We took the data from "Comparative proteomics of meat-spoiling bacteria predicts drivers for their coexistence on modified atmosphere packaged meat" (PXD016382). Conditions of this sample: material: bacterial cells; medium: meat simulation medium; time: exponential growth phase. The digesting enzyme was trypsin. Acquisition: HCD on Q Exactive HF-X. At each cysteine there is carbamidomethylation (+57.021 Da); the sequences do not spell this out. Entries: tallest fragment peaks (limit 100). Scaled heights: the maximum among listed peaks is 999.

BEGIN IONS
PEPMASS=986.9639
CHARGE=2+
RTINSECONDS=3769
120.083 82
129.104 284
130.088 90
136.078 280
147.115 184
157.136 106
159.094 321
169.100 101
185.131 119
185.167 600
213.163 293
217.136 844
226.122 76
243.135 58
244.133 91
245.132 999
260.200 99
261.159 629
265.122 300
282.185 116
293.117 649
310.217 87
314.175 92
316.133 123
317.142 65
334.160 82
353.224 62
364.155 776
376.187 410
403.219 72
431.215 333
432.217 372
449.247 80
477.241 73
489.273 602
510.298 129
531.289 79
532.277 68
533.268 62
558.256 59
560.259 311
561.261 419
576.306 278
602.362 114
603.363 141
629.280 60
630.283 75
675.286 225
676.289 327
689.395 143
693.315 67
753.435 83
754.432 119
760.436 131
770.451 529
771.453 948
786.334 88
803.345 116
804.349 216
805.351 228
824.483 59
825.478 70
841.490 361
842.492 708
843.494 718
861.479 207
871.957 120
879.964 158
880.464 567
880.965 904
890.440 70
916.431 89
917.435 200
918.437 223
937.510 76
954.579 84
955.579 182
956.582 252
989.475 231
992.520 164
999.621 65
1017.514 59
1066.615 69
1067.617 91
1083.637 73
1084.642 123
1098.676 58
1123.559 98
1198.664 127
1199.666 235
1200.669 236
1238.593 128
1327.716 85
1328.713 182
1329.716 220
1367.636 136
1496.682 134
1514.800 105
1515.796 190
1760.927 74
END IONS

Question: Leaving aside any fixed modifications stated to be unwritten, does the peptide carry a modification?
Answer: Modifications to report: none.

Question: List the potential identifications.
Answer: YEALEEDMMTALSNDLK
P(correct): 99%

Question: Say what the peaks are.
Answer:
| m/z | ion |
|---|---|
| 364.155 | b3 |
| 293.117 | b2 |
| 489.273 | y4 |
| 265.122 | a2 |
| 129.104 | y1-H2O |
| 136.078 | immonium Y |
| 576.306 | y5 |
| 861.479 | y8 |
| 147.115 | y1 |
| 992.520 | y9 |
| 689.395 | y6 |
| 1367.636 | y12 |
| 1496.682 | y13 |
| 760.436 | y7 |
| 1238.593 | y11 |
| 260.200 | y2 |
| 1123.559 | y10 |
| 130.088 | y1-NH3 |
| 449.247 | a4 |
| 477.241 | b4 |